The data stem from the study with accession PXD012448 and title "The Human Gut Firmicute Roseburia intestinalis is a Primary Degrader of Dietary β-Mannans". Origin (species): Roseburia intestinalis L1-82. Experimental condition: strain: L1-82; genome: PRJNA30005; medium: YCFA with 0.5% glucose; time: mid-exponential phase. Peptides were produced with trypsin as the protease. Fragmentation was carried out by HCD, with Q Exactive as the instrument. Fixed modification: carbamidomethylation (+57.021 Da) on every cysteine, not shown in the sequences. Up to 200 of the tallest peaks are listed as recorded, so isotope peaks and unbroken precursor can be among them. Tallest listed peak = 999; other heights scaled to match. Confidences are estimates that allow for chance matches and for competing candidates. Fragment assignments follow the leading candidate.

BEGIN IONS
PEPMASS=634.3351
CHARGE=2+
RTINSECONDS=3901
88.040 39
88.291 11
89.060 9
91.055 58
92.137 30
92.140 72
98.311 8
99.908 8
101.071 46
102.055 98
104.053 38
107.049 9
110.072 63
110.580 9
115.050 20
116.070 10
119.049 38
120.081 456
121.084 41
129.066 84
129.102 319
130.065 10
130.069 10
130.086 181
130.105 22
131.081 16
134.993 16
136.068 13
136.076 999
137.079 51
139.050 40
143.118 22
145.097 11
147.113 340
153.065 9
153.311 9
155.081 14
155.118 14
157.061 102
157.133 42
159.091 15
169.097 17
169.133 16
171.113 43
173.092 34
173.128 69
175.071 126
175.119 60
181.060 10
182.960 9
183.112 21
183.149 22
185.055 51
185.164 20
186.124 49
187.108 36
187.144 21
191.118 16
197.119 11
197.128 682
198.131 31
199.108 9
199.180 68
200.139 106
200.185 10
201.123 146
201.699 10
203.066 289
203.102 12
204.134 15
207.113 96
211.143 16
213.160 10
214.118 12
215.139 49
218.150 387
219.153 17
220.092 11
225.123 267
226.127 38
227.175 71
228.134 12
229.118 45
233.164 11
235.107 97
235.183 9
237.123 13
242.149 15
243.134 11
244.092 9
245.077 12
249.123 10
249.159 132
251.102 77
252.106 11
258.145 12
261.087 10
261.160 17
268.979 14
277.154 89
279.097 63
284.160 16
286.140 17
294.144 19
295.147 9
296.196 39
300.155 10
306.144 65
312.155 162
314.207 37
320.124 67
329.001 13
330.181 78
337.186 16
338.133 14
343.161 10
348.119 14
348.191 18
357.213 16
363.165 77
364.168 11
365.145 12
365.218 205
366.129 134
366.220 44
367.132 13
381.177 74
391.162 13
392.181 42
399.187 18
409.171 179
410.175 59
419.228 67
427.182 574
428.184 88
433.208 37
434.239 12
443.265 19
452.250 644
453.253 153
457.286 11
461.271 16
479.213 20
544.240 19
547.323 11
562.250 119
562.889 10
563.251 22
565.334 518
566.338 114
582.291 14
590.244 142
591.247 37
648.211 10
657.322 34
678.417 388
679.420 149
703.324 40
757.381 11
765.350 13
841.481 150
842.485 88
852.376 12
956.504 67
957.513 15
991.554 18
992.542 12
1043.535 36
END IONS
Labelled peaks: 147.113 [y1 +K], 218.150 [y2 +A], 365.218 [y3 +F], 452.250 [y4 +S], 565.334 [y5 +I], 678.417 [y6 +L], 841.481 [y7 +Y], 956.504 [y8 +D], 1043.535 [y9 +S], 225.123 [b2 +[-17.0265]-QI], 312.155 [b3 +S], 427.182 [b4 +D], 590.244 [b5 +Y], 703.324 [b6 +L], 129.102 [y1-H2O], 130.086 [y1-NH3], 200.139 [y2-H2O], 201.123 [y2-NH3], 348.191 [y3-NH3], 434.239 [y4-H2O], 547.323 [y5-H2O], 207.113 [b2-H2O], 294.144 [b3-H2O], 409.171 [b4-H2O], 197.128 [a2], 284.160 [a3], 399.187 [a4], 562.250 [a5], 175.071 [int SD-CO], 185.055 [int SD-H2O], 199.180 [int LI-CO], 203.066 [int SD], 227.175 [int LI], 235.107 [int SF], 249.159 [int YL-CO], 251.102 [int DY-CO], 277.154 [int YL], 279.097 [int DY], 296.196 [int LIS-H2O], 306.144 [int SFA], 314.207 [int LIS], 348.119 [int SDY-H2O], 366.129 [int SDY], 392.181 [int DYL], 419.228 [int ISFA], 461.271 [int LISF], 479.213 [int ISDY], 88.040 [imm(D)], 101.071 [imm(Q)], 120.081 [imm(F)], 136.076 [imm(Y)], 121.084 [imm(F) isotope], 137.079 [imm(Y) isotope], 198.131 [a2 isotope], 200.185 [int LI-CO isotope], 219.153 [y2 isotope], 226.127 [b2 isotope], 252.106 [int DY-CO isotope], 366.220 [y3 isotope], 367.132 [int SDY isotope], 410.175 [b4-H2O isotope], 428.184 [b4 isotope], 453.253 [y4 isotope], 563.251 [a5 isotope], 566.338 [y5 isotope], 591.247 [b5 isotope], 679.420 [y6 isotope], 842.485 [y7 isotope], 957.513 [y8 isotope]
Possible peptides:
1. [-17.0265]-QISDYLISFAK (confidence 99%)
Mods: cyclisation to pyroglutamate on the N-terminus | Formula: C60H90N12O18 | Calculated monoisotopic mass: 1266.6496 Da | Precursor mass error: +4.8 ppm | Cleavages seen: 9 of 10 | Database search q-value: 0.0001 | Precursor neutral mass: 1266.656 Da | Residues the ladder does not order: Q1-I2